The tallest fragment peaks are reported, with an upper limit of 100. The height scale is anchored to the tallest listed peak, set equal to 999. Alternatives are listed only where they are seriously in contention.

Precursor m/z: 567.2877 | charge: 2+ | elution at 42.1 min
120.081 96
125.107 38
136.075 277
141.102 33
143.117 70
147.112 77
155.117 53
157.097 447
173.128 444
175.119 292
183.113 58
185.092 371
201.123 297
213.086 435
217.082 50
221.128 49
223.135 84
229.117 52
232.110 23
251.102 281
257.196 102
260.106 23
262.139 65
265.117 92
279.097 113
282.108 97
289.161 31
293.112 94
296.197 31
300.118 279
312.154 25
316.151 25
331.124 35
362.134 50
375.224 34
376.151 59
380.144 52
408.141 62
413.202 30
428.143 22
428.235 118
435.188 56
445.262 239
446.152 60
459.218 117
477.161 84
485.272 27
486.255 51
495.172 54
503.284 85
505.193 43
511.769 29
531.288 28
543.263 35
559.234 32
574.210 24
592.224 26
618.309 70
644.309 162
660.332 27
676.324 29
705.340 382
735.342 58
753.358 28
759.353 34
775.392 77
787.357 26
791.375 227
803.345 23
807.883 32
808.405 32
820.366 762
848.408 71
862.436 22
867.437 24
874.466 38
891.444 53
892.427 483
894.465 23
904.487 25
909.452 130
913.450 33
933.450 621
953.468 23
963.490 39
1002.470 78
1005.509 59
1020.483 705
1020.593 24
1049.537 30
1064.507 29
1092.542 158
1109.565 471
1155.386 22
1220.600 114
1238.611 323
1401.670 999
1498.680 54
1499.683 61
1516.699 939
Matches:
#1 LSLDSDQLDK | 99%
Modified residues: none
Elemental formula: C47H80N12O20
Monoisotopic mass: 1132.5612 Da
Precursor mass error: -0.3 ppm
Share of listed intensity explained: 29%
Cleavages seen: 9 of 9
From protein: Elongation factor Ts, mitochondrial (G4V8Y1)
Neutral mass: 1132.561 Da
Ions assigned: y1 at 147.112, a2 at 173.128, b2-H2O at 183.113, b2 at 201.123, y2 at 262.139, b3-H2O at 296.197, int SLD at 316.151, int SDQ at 331.124, y3 at 375.224, int DSDQ at 446.152, y4-H2O at 485.272, y4-NH3 at 486.255, y4 at 503.284, y5 at 618.309, y6 at 705.340, b7 at 759.353, y7-NH3 at 803.345, y7 at 820.366, y8 at 933.450, y9-H2O at 1002.470, y9 at 1020.483
Probably co-isolated: SPDYESITFTDNRR, 3+, precursor 567.60. Ions: y1 at 175.119, b2 at 185.092, b3 at 300.118, y3 at 445.262, b5 at 592.224, y6 at 808.405, y7 at 909.452, y9 at 1109.565, y10 at 1238.611, y11 at 1401.670, y12 at 1516.699

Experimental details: The sample under study is from Schistosoma mansoni. Conditions of this sample: material: esophageal fragment of adult worm; time: adult, 45 days after mouse infection. The protease used was trypsin. Source instrument: Q Exactive HF.